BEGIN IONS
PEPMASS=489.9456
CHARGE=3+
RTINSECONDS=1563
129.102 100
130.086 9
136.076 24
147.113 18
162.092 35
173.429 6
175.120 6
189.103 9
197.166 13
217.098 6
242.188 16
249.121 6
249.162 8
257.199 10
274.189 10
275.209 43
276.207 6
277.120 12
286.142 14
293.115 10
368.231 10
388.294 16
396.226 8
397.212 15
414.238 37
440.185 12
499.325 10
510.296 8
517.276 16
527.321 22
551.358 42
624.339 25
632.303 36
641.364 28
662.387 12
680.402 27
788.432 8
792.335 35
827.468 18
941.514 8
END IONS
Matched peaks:
y1-H2O: 129.10
y1-NH3: 130.09
immonium Y: 136.08
y1: 147.11
b2: 242.19
y2-H2O: 257.20
y2: 275.21
internal FE: 277.12
internal IGD: 286.14
internal EY: 293.12
y3: 388.29
b4-H2O: 396.23
b4-NH3: 397.21
b4: 414.24
internal FEY: 440.19
a5: 499.33
b5-NH3: 510.30
b5: 527.32
y4: 551.36
b6-NH3: 624.34
b6: 641.36
y5-H2O: 662.39
y5: 680.40
b7: 788.43
y6: 827.47
y7: 941.51
First choice: KIGDLNFEYIKK
Assignment confidence: 99%
Runners-up: -
Modified residues: none | Molecular formula: C69H110N16O19 | Explained intensity: 73% | Bonds covered: 9 of 11 | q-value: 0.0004 | Measured neutral mass: 1466.815 Da | Stretches of unproven order: K1-I2, G3-D4

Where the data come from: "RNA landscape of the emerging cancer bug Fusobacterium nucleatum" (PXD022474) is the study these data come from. Source species: Fusobacterium nucleatum subsp. nucleatum ATCC 23726. Conditions of this sample: strain: ATCC 23726. enzyme=trypsin. Mass spectrometer Orbitrap Fusion, fragmentation HCD.